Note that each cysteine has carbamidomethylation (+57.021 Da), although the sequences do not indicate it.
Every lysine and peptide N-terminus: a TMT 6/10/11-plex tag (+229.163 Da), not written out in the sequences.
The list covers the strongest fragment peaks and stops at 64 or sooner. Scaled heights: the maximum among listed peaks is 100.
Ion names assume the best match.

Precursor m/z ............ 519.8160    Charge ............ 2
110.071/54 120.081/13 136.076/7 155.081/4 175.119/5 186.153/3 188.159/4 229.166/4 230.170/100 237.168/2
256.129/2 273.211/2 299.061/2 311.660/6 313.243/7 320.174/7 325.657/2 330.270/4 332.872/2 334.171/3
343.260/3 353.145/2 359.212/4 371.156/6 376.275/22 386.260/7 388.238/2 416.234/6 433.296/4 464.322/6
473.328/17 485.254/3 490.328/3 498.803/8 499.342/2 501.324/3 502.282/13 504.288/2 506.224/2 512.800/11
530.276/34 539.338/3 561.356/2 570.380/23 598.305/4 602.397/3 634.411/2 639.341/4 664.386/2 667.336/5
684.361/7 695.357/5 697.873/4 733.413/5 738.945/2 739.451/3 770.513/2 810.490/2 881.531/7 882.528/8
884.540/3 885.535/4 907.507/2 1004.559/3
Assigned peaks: 110.071 (imm. H), 175.119 (y1), 230.170 (intact tag), 539.338 (b3-H2O)
Possible peptides:
- VLDGLHR, 60%

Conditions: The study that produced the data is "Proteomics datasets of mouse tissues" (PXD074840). The sample material stems from Mus musculus. Experimental condition: strain: C57BL/6N; sex: male and female mixed in TMT set. Enzymatic digestion was performed using trypsin. Run on Orbitrap Exploris 240, fragmented with HCD.